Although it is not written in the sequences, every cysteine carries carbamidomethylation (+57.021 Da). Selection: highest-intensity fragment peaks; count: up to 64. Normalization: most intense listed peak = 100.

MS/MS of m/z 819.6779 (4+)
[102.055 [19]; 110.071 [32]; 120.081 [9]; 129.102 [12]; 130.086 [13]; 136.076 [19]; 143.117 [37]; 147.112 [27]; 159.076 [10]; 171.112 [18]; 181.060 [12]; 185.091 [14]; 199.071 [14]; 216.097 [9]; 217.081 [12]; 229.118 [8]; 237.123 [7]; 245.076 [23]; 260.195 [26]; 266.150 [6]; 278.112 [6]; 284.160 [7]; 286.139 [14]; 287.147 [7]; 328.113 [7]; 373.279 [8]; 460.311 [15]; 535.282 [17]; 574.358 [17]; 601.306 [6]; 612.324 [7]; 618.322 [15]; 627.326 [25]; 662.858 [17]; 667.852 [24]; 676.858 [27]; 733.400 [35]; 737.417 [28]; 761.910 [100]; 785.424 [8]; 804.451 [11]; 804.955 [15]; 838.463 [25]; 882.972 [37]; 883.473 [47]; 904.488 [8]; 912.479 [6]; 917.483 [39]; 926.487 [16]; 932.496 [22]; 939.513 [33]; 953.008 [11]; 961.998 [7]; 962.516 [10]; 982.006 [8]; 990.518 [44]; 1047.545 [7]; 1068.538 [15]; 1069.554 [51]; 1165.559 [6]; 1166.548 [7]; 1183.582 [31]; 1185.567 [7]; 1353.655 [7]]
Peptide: FRAPEALFHPSVLGLESAGIDETTYNSILK (secure, 99%)
Modified residues: none
Molecular formula: C149H231N37O46
Calculated mass: 3274.6874 Da
Matched intensity: 88%
Backbone bonds with an ion: 21 of 29
Interpreted peaks: 147.112 = y1; 260.195 = y2; 373.279 = y3; 460.311 = y4; 574.358 = y5; 737.417 = y6; 838.463 = y7; 939.513 = y8; 1183.582 = y10; 601.306 = b5; 785.424 = b7; 932.496 = b8; 1069.554 = b9; 535.282 = b9^2; 627.326 = b11^2; 676.858 = b12^2; 733.400 = b13^2; 761.910 = b14^2; 882.972 = b16^2; 926.487 = b17^2; 961.998 = b18^2; 990.518 = b19^2; 129.102 = y1-H2O; 130.086 = y1-NH3; 1166.548 = y10-NH3; 287.147 = b2-NH3; 618.322 = b11-H2O^2; 667.852 = b12-H2O^2; 917.483 = b17-H2O^2; 953.008 = b18-H2O^2; 982.006 = b19-NH3^2; 143.117 = LG-CO internal; 159.076 = SA internal; 171.112 = LG internal; 185.091 = PS internal; 199.071 = ES-H2O internal; 216.097 = SAG internal; 217.081 = ES internal; 229.118 = ID internal; 245.076 = DE internal; 266.150 = PSV-H2O internal; 278.112 = YN internal; 284.160 = PSV internal; 286.139 = GID internal; 102.055 = E immonium; 110.071 = H immonium; 120.081 = F immonium; 136.076 = Y immonium; 883.473 = b16^2 M+1

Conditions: The sample comes from Saccharomycopsis capsularis. Experimental condition: strain: NRRL Y-17639; genotype: tRNA-Leu(CAG) deletion; material: cells; treatment: sporulation condition; medium: YM agar; time: 24 days at 25 °C. Cleavage enzyme: trypsin. Acquisition: HCD on Q Exactive.